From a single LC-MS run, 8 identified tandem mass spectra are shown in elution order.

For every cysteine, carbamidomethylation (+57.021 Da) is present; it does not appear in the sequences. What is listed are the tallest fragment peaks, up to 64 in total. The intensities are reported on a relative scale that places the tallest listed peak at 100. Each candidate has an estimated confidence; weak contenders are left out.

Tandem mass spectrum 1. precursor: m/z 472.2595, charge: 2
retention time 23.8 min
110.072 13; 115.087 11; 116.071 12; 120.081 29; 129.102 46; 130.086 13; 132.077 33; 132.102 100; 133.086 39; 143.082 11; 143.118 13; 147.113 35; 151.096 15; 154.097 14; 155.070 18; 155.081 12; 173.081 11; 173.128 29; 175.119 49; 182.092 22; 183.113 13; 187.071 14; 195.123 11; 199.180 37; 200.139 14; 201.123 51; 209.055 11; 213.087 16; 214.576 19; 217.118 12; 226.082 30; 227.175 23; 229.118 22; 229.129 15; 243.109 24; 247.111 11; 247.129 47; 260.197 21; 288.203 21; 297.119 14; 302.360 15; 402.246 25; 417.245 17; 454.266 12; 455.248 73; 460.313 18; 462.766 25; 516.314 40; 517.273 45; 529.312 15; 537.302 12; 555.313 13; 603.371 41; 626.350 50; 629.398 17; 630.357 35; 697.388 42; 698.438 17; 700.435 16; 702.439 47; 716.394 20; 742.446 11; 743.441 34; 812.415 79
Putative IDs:
  KPDLTAADL 99%
Molecular formula: C41H70N10O15 | Species: Legionella pneumophila | Specificity: one end was not made by the enzyme | Order not fixed by the main ion series: K1-L4
Assigned peaks:
ion	m/z
y1	132.102
y2-H2O	229.118
y2	247.129
b4	454.266
b5-H2O	537.302
b5	555.313
b6	626.350
b7	697.388
b8	812.415

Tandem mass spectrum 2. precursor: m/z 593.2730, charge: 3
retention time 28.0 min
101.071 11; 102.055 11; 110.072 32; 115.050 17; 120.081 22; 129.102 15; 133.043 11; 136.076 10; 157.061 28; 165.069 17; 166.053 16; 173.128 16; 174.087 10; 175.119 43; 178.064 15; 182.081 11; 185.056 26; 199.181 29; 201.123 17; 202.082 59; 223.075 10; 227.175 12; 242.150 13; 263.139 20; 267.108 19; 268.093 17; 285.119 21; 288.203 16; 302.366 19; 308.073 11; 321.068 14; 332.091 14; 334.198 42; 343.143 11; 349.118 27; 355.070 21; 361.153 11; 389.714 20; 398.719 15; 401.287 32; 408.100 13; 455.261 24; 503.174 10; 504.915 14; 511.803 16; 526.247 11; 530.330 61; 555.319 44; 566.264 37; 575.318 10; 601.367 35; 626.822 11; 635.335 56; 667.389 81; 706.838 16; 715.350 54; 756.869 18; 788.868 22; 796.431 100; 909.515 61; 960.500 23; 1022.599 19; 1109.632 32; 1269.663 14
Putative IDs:
  SNM(+15.99)CCSLIEHELIR 99%
Molecular formula: C71H120N22O25S3 | Species: Legionella pneumophila | Specificity: one end was not made by the enzyme | Order not fixed by the main ion series: S1-N2
Assigned peaks:
ion	m/z
imm. E	102.055
imm. H	110.072
imm. C(cam)	133.043
int SL-CO	173.128
a2	174.087
y1	175.119
b2-NH3	185.056
int LI-CO	199.181
int SL	201.123
b2	202.082
int LI	227.175
int EH	267.108
b3-CH4SO	285.119
y2	288.203
int M(+15.99)C	308.073
int CC	321.068
b3-NH3	332.091
y5²⁺	334.198
int CSL-H2O	343.143
b3	349.118
int CSL	361.153
y6-H2O²⁺	389.714
y6²⁺	398.719
y3	401.287
int CCS	408.100
y7²⁺	455.261
y8²⁺	511.803
y12³⁺	526.247
y4	530.330
y9²⁺	555.319
y10-NH3²⁺	626.822
y10²⁺	635.335
y5	667.389
y11-NH3²⁺	706.838
y11²⁺	715.350
y12-CH4SO²⁺	756.869
y12²⁺	788.868
y6	796.431
y7	909.515
y8	1022.599
y9	1109.632
y10	1269.663

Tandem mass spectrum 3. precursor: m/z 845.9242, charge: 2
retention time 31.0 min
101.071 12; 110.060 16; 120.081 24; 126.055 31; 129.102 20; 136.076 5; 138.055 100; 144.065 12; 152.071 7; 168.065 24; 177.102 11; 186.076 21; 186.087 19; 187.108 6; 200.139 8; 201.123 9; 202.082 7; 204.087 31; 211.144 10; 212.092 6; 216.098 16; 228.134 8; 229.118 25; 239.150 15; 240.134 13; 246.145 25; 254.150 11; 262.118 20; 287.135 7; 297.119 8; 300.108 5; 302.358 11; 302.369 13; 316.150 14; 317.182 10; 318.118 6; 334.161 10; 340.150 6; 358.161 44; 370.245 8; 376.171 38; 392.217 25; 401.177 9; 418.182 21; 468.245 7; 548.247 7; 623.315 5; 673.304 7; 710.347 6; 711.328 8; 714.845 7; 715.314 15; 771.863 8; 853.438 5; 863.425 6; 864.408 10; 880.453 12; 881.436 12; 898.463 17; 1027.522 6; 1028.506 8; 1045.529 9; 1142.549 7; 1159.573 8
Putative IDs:
  QKLDNEGIFNSQANL 90%
Molecular formula: C72H115N21O26 | Specificity: one end was not made by the enzyme | Order not fixed by the main ion series: Q1-L3, D4-I8, S11-Q12, N14-L15
Assigned peaks:
ion	m/z
a1	101.071
imm. F	120.081
y2-H2O	228.134
y2-NH3	229.118
b2-H2O	239.150
b2-NH3	240.134
y2	246.145
int SQA	287.135
y3	317.182
b3	370.245
int NSQA	401.177
b4-NH3	468.245
b6-H2O	710.347
b6-NH3	711.328
b13-NH3²⁺	714.845
b14-NH3²⁺	771.863
b8-H2O	880.453
b8-NH3	881.436
b8	898.463
b9-H2O	1027.522
b9-NH3	1028.506
b9	1045.529
b10-NH3	1142.549
b10	1159.573

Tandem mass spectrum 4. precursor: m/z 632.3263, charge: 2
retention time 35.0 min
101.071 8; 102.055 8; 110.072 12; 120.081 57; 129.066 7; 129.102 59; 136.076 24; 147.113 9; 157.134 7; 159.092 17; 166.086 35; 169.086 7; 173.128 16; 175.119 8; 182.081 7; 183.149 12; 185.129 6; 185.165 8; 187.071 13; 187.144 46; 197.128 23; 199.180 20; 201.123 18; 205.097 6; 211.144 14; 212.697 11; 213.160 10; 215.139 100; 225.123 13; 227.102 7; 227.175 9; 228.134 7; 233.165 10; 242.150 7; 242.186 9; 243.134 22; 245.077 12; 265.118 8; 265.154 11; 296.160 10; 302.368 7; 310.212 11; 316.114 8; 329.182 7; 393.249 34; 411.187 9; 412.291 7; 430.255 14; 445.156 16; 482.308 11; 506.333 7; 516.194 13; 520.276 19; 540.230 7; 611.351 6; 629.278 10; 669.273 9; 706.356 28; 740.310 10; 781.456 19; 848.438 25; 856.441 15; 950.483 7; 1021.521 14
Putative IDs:
  EIADEEAIKVF 99%
Molecular formula: C57H90N12O20 | Specificity: one end was not made by the enzyme | Order not fixed by the main ion series: E1-I2, D4-A7
Assigned peaks:
ion	m/z
a1	102.055
imm. F	120.081
y1	166.086
a2	215.139
b2-H2O	225.123
b2	243.134
y2	265.154
b3-H2O	296.160
int ADE	316.114
y3	393.249
b4-H2O	411.187
int AIKV	412.291
int ADEE	445.156
y4	506.333
b5-H2O	540.230
b6-H2O	669.273
b7-H2O	740.310
y8	950.483
y9	1021.521

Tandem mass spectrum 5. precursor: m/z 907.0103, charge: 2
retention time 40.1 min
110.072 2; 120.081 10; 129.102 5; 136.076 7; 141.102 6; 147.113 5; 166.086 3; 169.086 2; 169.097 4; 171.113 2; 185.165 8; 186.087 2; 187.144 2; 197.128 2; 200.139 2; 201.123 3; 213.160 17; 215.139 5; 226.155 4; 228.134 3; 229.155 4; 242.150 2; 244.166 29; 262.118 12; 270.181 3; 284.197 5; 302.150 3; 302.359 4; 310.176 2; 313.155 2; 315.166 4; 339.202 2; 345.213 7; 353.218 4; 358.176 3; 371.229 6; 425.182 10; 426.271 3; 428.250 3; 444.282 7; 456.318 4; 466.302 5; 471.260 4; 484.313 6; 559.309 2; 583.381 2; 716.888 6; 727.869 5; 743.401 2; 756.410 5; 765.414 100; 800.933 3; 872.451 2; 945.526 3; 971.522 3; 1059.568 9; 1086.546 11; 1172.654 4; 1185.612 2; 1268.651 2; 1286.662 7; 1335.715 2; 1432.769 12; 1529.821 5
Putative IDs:
  VLAPPYINSSIVDVTPK 99%
Molecular formula: C84H137N19O25 | Species: Legionella pneumophila | Specificity: one end was not made by the enzyme | Order not fixed by the main ion series: V1-L2, S9-V12
Assigned peaks:
ion	m/z
y1-H2O	129.102
imm. Y	136.076
int AP-CO	141.102
y1	147.113
int AP	169.097
a2	185.165
int IN-CO	200.139
int SI	201.123
b2	213.160
y2-H2O	226.155
int IN	228.134
y2	244.166
b3	284.197
int INS	315.166
y3	345.213
int PPY	358.176
y4-H2O	426.271
y4	444.282
int PPYI	471.260
y5	559.309
y13²⁺	716.888
y14-H2O²⁺	756.410
y14²⁺	765.414
y15²⁺	800.933
y9	945.526
y10	1059.568
y11	1172.654
y12	1335.715
y13	1432.769
y14	1529.821

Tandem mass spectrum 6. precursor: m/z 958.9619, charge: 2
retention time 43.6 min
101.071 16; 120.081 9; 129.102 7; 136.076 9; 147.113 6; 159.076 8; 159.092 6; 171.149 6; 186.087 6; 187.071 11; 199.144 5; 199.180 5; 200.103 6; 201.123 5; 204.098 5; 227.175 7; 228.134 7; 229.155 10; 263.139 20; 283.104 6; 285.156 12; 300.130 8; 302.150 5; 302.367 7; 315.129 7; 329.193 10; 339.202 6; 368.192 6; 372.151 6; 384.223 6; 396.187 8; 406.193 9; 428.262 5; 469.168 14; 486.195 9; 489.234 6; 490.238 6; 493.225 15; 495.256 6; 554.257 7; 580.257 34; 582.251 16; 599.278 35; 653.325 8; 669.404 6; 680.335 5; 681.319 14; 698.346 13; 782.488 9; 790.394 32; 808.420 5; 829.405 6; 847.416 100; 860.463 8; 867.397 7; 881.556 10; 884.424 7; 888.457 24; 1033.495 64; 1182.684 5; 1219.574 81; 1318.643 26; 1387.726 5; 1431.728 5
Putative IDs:
  DAQGNLVWWGPISSGSDK 99%
Molecular formula: C85H125N23O28 | Specificity: one end was not made by the enzyme | Order not fixed by the main ion series: D1-A2, P11-I12, G15-D17
Assigned peaks:
ion	m/z
imm. Q	101.071
y1-H2O	129.102
y1	147.113
a2	159.076
imm. W	159.092
int QG	186.087
b2	187.071
int AQ	200.103
int IS	201.123
int NL	228.134
int GNL	285.156
int QGN	300.130
b3	315.129
b4	372.151
int GNLV	384.223
y4	406.193
b5-NH3	469.168
b5	486.195
y5	493.225
y6	580.257
b6-NH3	582.251
b6	599.278
b7-H2O	680.335
b7-NH3	681.319
b7	698.346
y8	790.394
y9-H2O	829.405
y9	847.416
b8-NH3	867.397
b8	884.424
y10	1033.495
y11	1219.574
y12	1318.643
y13	1431.728

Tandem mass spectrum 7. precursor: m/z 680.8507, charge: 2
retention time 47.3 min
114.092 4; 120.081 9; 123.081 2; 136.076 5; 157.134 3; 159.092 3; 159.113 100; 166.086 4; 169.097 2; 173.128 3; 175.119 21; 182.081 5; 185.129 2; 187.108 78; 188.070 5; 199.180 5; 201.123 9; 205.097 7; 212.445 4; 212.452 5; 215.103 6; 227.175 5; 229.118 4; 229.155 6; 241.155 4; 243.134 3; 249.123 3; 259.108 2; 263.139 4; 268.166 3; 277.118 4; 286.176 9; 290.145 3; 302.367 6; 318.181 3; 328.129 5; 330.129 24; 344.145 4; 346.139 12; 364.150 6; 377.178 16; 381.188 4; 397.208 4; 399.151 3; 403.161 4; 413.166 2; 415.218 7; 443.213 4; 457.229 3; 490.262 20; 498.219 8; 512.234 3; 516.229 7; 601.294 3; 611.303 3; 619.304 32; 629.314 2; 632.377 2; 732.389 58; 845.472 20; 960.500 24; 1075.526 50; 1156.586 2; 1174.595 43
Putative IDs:
  SVVDDILELSDR 99%
Molecular formula: C57H97N15O23 | Specificity: one end was not made by the enzyme | Order not fixed by the main ion series: S1-V2
Assigned peaks:
ion	m/z
a2	159.113
b2-H2O	169.097
int LS-CO	173.128
y1	175.119
b2	187.108
int IL-CO	199.180
int LS	201.123
int VD	215.103
int IL	227.175
int DI	229.118
int LE	243.134
b3-H2O	268.166
b3	286.176
y2	290.145
int VDD	330.129
int DDI	344.145
y3	377.178
int VDDI	443.213
int DDIL	457.229
y4	490.262
b5-H2O	498.219
b5	516.229
y5-H2O	601.294
b6-H2O	611.303
y5	619.304
b6	629.314
y6	732.389
y7	845.472
y8	960.500
y9	1075.526
y10-H2O	1156.586
y10	1174.595

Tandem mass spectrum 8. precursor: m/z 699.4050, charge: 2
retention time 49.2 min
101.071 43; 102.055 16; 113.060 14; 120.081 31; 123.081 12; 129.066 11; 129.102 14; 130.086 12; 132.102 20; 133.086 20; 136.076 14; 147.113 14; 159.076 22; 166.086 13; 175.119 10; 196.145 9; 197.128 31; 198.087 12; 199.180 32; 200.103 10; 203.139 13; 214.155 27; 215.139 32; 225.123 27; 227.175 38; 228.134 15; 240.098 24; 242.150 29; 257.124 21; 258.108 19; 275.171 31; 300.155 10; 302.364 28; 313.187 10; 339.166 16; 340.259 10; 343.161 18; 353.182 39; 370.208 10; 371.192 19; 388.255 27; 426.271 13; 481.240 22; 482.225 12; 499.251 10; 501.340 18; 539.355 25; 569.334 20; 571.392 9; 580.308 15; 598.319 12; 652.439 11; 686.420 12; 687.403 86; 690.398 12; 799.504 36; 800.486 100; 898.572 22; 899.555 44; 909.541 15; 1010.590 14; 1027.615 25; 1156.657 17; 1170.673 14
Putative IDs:
  QIQ(+0.98)QVIGEILGAK 95%
Molecular formula: C62H108N16O20 | Order not fixed by the main ion series: Q1-I2, G7-E8, G11-A12
Assigned peaks:
ion	m/z
a1	101.071
imm. E	102.055
int GA	129.066
y1-H2O	129.102
y1-NH3	130.086
y1	147.113
int IL-CO	199.180
a2	214.155
b2-NH3	225.123
int IL	227.175
int QV	228.134
b2	242.150
int Q(+0.98)Q	258.108
y3	275.171
int IGE	300.155
b3-H2O	353.182
b3	371.192
y4	388.255
b4-H2O	481.240
b4-NH3	482.225
b4	499.251
y5	501.340
b5-H2O	580.308
b5	598.319
y7	687.403
prec-H2O²⁺	690.398
y8	800.486
y9	899.555
y10-NH3	1010.590
y10	1027.615
y11	1156.657

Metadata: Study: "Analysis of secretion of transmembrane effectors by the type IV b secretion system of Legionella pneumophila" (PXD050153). The sample material stems from Legionella pneumophila. Peptides were generated by digestion with trypsin. The instrument in this experiment was Q Exactive; ions were fragmented by HCD.